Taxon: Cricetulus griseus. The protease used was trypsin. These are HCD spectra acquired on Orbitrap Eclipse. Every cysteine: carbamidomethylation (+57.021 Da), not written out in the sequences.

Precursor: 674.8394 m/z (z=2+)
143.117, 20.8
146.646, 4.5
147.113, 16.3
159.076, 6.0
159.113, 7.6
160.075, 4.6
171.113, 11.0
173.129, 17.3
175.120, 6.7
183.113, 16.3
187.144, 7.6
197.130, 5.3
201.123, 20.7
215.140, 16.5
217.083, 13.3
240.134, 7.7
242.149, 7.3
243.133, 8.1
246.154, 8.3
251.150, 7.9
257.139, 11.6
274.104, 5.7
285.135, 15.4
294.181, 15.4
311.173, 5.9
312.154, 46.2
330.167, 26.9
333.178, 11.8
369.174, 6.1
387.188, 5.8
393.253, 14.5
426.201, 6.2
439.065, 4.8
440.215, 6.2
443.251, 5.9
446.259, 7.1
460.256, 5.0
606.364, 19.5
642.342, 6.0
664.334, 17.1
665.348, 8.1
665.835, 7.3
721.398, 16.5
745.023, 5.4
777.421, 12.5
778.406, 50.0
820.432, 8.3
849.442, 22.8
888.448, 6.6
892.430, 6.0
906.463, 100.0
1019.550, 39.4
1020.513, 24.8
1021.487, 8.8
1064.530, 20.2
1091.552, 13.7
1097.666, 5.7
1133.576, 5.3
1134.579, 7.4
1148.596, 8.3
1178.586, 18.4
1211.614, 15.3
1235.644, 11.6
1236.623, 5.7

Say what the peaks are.
147.113 = y1; 333.178 = y3; 446.259 = y4; 664.334 = y6; 777.421 = y7; 1020.513 = y9; 1091.552 = y10; 1178.586 = y11; 171.113 = b2; 888.448 = y8-NH3; 240.134 = b3-H2O; 311.173 = b4-H2O; 426.201 = b5-H2O; 143.117 = a2; 665.835 = parent-H2O^2+; 274.104 = internal SAD; 387.188 = internal LSAD

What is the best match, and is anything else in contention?
GLSADQLSMLGEK, 0.99

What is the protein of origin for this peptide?
Signal transducer and activator of transcription (Stat1, G3I9F9), residues 513 to 525.